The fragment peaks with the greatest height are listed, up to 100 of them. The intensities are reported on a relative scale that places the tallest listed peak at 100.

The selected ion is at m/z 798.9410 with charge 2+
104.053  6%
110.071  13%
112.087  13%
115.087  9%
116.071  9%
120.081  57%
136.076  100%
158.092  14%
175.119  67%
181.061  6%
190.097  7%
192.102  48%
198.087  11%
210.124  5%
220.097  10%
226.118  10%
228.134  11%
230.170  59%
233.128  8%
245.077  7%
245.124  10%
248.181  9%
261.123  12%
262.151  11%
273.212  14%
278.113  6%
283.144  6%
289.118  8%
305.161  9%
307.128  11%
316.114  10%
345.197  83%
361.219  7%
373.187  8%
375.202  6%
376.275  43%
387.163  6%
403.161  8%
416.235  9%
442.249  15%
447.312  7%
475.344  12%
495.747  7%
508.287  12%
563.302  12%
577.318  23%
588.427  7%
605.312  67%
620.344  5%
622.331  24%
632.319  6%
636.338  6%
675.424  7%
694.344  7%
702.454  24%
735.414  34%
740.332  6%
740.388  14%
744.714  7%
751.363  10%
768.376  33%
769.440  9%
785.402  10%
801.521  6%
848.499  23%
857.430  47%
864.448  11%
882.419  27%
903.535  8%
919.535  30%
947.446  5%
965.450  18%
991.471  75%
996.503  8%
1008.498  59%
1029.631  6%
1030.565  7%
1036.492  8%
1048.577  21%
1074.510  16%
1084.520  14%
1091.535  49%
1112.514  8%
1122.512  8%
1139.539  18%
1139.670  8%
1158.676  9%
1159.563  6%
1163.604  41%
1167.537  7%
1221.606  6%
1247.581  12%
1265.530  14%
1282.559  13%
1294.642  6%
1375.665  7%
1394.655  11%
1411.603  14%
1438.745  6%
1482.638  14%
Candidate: [+229.1629]-DAFMGLIEDK[+229.1629]
Est. probability: 0.90
Modified residues: a TMT 6/10/11-plex tag on the N-terminus and a TMT 6/10/11-plex tag on K10; Mass error: +2.5 ppm; Backbone bonds with an ion: 8 of 9; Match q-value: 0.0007; From protein: Uncharacterized protein SAV1226 (SAV1226, Q99UP2); Precursor neutral mass: 1595.867 Da; Stretches of unproven order: E8-D9
Ions assigned: imm. M at 104.05; imm. F at 120.08; whole tag at 230.17; b1 at 345.20; y1 at 376.28; b2 at 416.24; b3 at 563.30; y3 at 620.34; b4 at 694.34; b5 at 751.36; b6 at 864.45; y6 at 903.54; b9 at 1221.61

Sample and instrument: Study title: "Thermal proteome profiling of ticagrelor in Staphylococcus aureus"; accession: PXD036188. The sample was sourced from Staphylococcus aureus. Recorded for this sample: tmt mix: ticagrelor doses and temperatures (2D thermal proteome profiling). Proteins were proteolysed with trypsin. Source instrument: Q Exactive.